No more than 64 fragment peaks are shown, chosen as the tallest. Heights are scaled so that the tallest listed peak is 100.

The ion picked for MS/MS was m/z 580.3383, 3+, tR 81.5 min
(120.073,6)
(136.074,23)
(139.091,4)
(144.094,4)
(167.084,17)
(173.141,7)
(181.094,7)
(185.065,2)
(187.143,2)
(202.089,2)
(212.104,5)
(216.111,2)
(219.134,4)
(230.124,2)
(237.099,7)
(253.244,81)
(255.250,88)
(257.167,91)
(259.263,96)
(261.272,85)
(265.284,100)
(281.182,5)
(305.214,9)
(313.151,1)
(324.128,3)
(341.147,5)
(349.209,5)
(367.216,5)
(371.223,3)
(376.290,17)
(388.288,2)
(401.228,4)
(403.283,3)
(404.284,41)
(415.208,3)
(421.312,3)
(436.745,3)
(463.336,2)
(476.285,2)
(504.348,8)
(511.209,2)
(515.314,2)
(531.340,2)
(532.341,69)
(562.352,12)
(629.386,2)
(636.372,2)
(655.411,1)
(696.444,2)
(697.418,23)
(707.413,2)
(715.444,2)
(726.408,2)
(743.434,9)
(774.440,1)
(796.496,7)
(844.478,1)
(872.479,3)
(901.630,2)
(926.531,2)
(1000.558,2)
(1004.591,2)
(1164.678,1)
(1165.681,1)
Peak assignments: 697.418 [y3 +YT[Dehydrated]K[TMTpro]]; 349.209 [y3 2+]; 796.496 [y4 +V]; 404.284 [b1 +[TMTpro]-V]; 532.341 [b2 +Q]; 629.386 [b3 +P]; 743.434 [b4 +N]; 872.479 [b5 +E]; 515.314 [b2-NH3]; 726.408 [b4-NH3]; 376.290 [a1]; 504.348 [a2]; 715.444 [a4]; 844.478 [a5]; 341.147 [PNE internal]; 136.074 [imm Y]; 305.214 [intact tag]
Candidate: [TMTpro]-VQPNEAVYT[Dehydrated]K[TMTpro]
Confidence: probable, 90%
Precursor mass error: +1.2 ppm | Explained intensity: 25% | Cleavages seen: 7 of 9 | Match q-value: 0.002 | Observed mass: 1737.993 Da

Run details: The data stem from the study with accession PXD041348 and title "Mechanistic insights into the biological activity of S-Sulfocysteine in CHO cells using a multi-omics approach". Material from Cricetulus griseus was analysed. Recorded for this sample: run type: fraction series; strain: CHO-K1 GS; material: cells; extract: tryptic peptides, high pH reversed-phase fraction; fraction: fraction 3. Proteins were proteolysed with trypsin. The measurements were made on timsTOF Pro.